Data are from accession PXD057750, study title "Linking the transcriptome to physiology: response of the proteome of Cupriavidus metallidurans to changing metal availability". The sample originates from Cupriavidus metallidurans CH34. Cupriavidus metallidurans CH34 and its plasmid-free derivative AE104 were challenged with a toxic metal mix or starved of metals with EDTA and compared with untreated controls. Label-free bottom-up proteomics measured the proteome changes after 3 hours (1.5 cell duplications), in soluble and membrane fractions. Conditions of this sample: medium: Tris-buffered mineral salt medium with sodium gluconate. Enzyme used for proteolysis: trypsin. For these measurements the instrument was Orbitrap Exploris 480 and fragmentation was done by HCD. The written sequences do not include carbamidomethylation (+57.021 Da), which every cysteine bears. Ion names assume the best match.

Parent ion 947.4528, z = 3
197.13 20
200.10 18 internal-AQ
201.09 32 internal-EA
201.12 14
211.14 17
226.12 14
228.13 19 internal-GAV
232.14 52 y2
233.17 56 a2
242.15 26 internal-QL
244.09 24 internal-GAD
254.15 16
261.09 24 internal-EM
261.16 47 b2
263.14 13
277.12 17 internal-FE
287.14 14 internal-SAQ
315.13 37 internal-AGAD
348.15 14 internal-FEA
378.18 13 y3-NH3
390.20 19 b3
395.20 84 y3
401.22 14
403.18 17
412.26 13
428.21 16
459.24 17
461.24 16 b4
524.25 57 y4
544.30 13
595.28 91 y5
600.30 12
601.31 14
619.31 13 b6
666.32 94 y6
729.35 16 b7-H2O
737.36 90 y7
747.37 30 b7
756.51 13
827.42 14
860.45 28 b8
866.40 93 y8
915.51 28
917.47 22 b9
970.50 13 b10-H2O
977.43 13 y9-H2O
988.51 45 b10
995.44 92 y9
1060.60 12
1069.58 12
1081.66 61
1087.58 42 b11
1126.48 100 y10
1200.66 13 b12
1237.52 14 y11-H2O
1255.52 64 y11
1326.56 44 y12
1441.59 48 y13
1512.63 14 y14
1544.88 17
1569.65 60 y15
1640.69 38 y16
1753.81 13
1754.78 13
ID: LFEASAQLGAVLAGADAEMEEAAAEYGR, 0.99
Intensity explained: 81%
Backbone bonds with an ion: 24 of 27
Neutral mass: 2839.337 Da
Order taken from the database: L1-F2, S5-A6, G27-R28